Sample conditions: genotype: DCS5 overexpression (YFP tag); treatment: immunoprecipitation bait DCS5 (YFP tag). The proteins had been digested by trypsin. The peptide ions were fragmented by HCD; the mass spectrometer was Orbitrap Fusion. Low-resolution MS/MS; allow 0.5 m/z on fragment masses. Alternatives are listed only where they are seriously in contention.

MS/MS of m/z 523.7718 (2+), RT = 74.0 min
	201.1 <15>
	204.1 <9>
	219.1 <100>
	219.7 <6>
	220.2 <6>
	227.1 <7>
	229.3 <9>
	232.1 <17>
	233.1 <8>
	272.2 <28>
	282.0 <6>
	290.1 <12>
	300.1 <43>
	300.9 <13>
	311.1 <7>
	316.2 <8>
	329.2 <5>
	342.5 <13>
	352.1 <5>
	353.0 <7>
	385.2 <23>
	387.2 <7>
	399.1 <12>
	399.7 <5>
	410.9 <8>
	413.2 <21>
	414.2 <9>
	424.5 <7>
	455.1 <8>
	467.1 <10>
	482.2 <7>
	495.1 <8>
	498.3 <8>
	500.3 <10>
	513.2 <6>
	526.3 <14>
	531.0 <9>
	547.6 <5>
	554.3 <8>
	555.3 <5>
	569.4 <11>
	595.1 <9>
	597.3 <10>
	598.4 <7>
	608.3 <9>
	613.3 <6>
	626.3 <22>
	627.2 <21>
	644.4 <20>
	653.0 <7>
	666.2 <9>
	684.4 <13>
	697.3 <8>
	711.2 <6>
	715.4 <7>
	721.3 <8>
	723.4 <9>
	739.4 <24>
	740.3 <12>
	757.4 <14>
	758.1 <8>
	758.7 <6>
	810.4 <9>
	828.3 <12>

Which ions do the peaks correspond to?
219.1: y2+, 290.1: y3+, 232.1: b3+, 329.2: b4+, 644.4: b7+, 757.4: b8+, 828.3: b9+, 272.2: y3-H2O+, 385.2: y4-H2O+, 498.3: y5-H2O+, 613.3: y6-H2O+, 311.1: b4-H2O+, 513.2: b6-H2O+, 626.3: b7-H2O+, 739.4: b8-H2O+, 810.4: b9-H2O+, 204.1: a3+, 740.3: b8-H2O+ 13C

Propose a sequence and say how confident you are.
SGSPSDLLASL
Estimated confidence: high, 99%

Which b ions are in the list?
b3, b4, b7, b8 and b9.